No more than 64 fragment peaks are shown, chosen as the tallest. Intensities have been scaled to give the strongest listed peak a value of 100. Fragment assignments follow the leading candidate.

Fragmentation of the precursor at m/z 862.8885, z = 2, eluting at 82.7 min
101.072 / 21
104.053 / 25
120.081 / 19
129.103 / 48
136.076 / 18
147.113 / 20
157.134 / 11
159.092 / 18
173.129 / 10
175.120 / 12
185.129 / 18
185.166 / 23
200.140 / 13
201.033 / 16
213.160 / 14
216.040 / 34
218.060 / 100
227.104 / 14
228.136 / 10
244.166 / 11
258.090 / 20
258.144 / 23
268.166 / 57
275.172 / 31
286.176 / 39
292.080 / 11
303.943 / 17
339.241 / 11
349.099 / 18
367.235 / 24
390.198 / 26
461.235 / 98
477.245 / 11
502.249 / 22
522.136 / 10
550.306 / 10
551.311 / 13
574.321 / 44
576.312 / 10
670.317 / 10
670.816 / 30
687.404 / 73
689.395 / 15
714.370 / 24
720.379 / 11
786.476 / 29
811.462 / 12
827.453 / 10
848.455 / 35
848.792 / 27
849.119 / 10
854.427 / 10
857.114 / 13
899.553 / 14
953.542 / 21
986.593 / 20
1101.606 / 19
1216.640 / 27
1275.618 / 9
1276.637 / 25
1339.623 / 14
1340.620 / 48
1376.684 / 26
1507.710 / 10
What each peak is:
mz,ion
101.072,imm Q
104.053,imm M
129.103,y1-H2O
147.113,y1
157.134,int(IA-CO)
185.129,int(IA)
185.166,int(LV-CO)
213.160,int(LV)
218.060,b2
258.144,y2-NH3
275.172,y2
292.080,int(C(+57.02)M)
349.099,b3
390.198,y3
461.235,y4
522.136,int(MC(+57.02)DD)
551.311,y10++
574.321,y5
687.404,y6
786.476,y7
899.553,y8
986.593,y9
1101.606,y10
1216.640,y11
1376.684,y12
1507.710,y13
Candidate: GC(+57.02)MC(+57.02)DDSLVLIADQK [very strong, 99%]
Mass error: +2.6 ppm
Share of listed intensity explained: 52%
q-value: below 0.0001
Taxon: Mus musculus
Residues whose order the peaks leave open: G1-C2

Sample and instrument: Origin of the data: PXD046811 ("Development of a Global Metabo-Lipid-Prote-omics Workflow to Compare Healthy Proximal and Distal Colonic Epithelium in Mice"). The material is from Mus musculus. Experimental condition: genotype: wild type; health: healthy. Proteins were digested with trypsin. Instrument: Q Exactive HF-X (fragmentation by HCD).